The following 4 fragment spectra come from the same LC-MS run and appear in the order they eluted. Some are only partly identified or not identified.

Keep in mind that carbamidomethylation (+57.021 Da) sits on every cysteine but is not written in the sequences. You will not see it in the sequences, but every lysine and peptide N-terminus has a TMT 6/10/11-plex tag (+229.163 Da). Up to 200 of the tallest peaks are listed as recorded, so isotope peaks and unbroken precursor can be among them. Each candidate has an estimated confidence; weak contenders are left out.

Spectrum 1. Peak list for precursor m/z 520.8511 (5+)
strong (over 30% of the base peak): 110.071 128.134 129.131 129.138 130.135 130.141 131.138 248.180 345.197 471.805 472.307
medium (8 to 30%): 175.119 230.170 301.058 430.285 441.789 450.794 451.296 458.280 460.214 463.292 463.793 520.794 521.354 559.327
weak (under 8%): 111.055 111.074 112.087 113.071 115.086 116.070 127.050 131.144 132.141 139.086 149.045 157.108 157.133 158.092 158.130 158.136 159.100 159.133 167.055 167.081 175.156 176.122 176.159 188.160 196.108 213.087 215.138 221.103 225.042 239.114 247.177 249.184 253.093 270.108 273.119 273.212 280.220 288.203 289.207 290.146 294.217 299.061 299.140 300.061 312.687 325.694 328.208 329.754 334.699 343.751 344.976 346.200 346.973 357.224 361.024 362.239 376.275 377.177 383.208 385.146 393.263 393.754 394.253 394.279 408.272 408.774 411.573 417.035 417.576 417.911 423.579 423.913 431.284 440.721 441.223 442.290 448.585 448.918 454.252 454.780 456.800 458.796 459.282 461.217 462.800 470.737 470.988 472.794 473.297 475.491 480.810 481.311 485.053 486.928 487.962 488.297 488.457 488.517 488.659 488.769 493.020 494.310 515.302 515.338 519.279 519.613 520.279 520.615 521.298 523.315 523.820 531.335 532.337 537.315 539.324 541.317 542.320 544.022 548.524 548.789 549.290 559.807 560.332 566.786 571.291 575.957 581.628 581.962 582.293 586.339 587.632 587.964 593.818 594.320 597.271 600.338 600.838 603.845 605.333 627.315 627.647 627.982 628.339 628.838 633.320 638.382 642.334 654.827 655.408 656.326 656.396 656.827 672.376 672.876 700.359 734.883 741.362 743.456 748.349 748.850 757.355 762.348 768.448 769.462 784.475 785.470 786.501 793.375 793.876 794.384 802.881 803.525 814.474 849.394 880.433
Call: unassigned
Observed mass: 2599.219 Da

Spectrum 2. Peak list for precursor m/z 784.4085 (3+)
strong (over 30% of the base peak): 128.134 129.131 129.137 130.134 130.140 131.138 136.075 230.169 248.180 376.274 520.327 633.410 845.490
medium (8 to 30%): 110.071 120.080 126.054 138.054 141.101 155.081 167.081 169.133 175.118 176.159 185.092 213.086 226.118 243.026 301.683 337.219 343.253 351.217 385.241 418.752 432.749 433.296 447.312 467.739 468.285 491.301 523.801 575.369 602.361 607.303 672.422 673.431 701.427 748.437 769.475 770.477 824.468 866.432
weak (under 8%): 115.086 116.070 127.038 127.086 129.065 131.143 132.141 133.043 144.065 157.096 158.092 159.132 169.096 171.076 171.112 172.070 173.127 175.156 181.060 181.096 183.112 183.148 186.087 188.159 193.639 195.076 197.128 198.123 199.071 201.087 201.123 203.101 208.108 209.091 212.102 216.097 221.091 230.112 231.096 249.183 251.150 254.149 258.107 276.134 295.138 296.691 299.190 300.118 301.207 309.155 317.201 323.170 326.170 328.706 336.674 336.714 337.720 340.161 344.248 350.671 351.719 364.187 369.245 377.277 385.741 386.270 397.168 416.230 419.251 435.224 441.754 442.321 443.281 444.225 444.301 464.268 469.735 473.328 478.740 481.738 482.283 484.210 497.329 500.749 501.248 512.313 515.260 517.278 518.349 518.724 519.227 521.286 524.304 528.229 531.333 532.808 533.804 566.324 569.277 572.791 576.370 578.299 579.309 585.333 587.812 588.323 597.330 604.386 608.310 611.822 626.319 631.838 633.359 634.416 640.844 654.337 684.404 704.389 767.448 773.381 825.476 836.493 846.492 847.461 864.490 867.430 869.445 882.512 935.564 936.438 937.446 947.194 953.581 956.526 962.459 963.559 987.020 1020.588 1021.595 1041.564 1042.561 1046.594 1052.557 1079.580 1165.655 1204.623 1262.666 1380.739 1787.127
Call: RFS[+79.9663]VYVTESQPDLSGK (0.98)
Calculated monoisotopic mass: 2350.1976 Da
From protein: Translation initiation factor eIF2B subunit alpha (EIF2B1, Q14232)
Protein positions: 147-162
Species: Homo sapiens
Observed mass: 2350.204 Da
Annotated peaks: Imm-F (120.080), reporter (128.134), reporter (129.131), reporter (129.137), reporter (130.134), reporter (130.140), reporter (131.138), reporter (131.143), reporter isotope (132.141), Imm-Y (136.075), b1++ (193.639), cleaved tag (230.169), b3-H3PO4++ (301.683), int PDL (326.170), b3++ (350.671), b4-H3PO4++ (351.217), b4-H3PO4++ isotope (351.719), int YVT (364.187), y1 (376.274), y1 isotope (377.277), b1 (386.270), b5-H3PO4++ (432.749), y2 (433.296), b5++ (481.738), b6-H3PO4++ (482.283), y3 (520.327), b7-H3PO4++ (532.808), b7-H2O++ (572.791), b8-H3PO4++ (597.330), b3-H3PO4 (602.361), y4 (633.410), y4 isotope (634.416), b9-H3PO4++ (640.844), b4-H3PO4 (701.427), y5 (748.437), y6 (845.490), y6 isotope (846.492), b5-H3PO4 (864.490), y7-NH3 (956.526), b5 (962.459), b6-H3PO4 (963.559)

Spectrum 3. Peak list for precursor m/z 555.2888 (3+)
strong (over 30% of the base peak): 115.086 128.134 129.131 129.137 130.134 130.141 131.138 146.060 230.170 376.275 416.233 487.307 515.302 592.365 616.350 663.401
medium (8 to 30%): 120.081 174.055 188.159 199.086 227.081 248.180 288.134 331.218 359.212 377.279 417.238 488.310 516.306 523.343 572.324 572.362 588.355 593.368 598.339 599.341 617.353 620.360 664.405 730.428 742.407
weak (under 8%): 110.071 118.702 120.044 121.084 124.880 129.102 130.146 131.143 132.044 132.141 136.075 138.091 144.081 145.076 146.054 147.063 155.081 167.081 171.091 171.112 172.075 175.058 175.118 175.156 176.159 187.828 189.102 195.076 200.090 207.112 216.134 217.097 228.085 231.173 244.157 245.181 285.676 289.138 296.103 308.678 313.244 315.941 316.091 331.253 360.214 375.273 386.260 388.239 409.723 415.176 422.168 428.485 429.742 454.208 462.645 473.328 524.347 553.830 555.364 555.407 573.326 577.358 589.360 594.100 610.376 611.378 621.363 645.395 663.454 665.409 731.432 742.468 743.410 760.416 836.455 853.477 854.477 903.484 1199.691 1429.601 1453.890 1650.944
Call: no reliable match
Observed mass: 1662.845 Da

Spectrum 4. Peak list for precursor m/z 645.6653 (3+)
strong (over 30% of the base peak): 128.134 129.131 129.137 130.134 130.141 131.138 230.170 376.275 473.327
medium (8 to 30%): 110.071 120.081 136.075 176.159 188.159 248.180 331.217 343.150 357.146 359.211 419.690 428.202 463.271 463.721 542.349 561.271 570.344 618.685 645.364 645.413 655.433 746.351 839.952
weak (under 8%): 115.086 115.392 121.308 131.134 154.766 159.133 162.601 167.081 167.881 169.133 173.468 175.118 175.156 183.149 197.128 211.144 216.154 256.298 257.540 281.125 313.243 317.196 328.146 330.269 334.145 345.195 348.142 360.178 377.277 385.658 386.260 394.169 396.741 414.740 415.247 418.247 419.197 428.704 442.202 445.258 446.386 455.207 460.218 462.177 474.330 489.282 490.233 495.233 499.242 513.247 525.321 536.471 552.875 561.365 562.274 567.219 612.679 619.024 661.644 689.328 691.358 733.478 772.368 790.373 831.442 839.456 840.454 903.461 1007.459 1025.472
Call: no confident match
Observed mass: 1933.974 Da

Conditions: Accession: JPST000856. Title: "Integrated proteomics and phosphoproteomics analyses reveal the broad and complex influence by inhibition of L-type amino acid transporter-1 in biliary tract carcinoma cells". Origin (species): Homo sapiens. Digestion was done with trypsin. Data acquired on Q Exactive.